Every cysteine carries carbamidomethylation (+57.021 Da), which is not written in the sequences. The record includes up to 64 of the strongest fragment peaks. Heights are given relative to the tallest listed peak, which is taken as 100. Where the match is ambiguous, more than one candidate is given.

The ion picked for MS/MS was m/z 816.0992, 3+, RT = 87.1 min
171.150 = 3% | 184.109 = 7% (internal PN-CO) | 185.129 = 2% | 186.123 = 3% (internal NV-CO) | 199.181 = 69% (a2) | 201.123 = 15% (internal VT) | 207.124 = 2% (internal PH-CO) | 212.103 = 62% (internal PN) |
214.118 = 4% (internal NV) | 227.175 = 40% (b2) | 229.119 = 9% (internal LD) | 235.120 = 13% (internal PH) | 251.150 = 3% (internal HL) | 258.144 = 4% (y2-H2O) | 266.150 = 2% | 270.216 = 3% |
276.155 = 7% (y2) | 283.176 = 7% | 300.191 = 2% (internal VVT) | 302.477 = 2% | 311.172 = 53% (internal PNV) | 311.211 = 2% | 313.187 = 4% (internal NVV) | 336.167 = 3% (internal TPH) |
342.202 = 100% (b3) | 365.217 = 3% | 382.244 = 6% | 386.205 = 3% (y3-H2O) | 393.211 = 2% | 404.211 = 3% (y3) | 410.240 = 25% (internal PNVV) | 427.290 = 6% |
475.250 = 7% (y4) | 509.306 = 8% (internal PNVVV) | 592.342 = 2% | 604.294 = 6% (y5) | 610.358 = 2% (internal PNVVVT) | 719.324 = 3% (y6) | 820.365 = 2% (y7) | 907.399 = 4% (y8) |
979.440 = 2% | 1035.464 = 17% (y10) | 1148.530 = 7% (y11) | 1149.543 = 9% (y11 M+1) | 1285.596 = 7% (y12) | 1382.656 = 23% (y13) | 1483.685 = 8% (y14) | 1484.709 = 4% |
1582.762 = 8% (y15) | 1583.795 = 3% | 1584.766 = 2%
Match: LLDLPNVVVTPHLGASTDEAQEK
Estimated probability: 99%
Also possible: none found
Mass error: +0.3 ppm; Share of listed intensity explained: 91%; Neutral mass: 2445.276 Da

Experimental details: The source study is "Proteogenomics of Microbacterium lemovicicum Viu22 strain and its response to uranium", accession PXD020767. The biological source of the sample is Microbacterium sp. LEw-1055. Sample details: strain: Viu22. Cleaved with trypsin. Instrument for these spectra: Q Exactive HF.